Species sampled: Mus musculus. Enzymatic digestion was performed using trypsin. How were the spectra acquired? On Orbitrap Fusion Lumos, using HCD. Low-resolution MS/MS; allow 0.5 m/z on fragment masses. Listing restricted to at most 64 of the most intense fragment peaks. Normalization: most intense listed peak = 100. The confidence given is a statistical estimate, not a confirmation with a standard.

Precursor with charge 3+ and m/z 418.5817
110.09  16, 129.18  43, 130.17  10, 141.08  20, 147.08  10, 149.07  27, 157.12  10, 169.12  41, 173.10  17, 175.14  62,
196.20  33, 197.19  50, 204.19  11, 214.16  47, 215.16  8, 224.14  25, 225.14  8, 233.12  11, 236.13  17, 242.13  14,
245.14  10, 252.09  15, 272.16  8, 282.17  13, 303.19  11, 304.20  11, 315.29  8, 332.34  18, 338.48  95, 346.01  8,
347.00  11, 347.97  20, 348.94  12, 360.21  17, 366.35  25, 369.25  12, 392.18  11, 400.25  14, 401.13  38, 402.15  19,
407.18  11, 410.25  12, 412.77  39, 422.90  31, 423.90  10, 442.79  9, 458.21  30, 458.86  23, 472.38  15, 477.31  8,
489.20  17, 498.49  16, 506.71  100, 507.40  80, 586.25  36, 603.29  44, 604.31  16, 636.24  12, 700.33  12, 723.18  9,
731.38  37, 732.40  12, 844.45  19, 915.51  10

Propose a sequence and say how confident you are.
- QLPAIKNEGKR 0.99

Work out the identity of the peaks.
y9^2+: 506.71
y9^3+: 338.48
y1: 175.14
a2: 214.16
y5: 603.29
parent-H2O^3+: 412.77
y6: 731.38
y7^2+: 422.90
y8^2+: 458.21
b2-H2O: 224.14
y6^2+: 366.35
y7: 844.45
y4: 489.20
y3: 360.21
y5 13C: 604.31
b2: 242.13
y6 13C: 732.40
b4: 410.25
y2: 303.19
b4-H2O: 392.18
y8: 915.51
y1-H2O: 157.12

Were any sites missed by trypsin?
2, on the C-terminal side of K6 and K10.

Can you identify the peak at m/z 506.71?
That's y9^2+ at m/z 506.71, in other words the last 9 residues (PAIKNEGKR), charge 2+.